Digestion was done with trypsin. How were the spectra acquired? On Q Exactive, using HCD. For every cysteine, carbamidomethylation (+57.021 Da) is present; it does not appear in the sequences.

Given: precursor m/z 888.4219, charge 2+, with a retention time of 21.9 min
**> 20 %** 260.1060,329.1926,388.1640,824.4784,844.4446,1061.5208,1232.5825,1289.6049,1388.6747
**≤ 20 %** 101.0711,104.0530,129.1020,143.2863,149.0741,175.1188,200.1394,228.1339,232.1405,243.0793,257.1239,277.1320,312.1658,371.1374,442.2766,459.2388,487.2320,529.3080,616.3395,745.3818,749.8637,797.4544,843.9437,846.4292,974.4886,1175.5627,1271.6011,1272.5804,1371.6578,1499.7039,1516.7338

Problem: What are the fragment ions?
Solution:
- y1, 175.12
- y2, 232.14
- y3, 329.19
- y4, 442.28
- y5, 529.31
- y6, 616.34
- y7, 745.38
- y8, 846.43
- y9, 974.49
- y10, 1061.52
- y11, 1175.56
- y12, 1232.58
- y13, 1289.60
- y14, 1388.67
- y15, 1516.73
- b2, 260.11
- b3, 388.16
- b4, 487.23
- y3-NH3, 312.17
- y13-H2O, 1271.60
- y13-NH3, 1272.58
- y14-NH3, 1371.66
- y15-NH3, 1499.70
- y15-H2O^2, 749.86
- b2-NH3, 243.08
- b3-NH3, 371.14
- a4, 459.24
- internal QV-CO, 200.14
- internal QV, 228.13
- internal QQ, 257.12
- immonium Q, 101.07
- immonium M, 104.05

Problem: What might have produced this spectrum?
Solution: MQQVGGNSQTESSLPGR
Reliability: 0.99

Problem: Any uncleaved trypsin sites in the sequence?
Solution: It has none.

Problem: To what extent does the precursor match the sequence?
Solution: Calculated m/z 888.4207 implies an error of +1.4 ppm.

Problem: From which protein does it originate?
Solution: C-Jun-amino-terminal kinase-interacting protein 3 (MAPK8IP3, Q9UPT6), residues 184 to 200.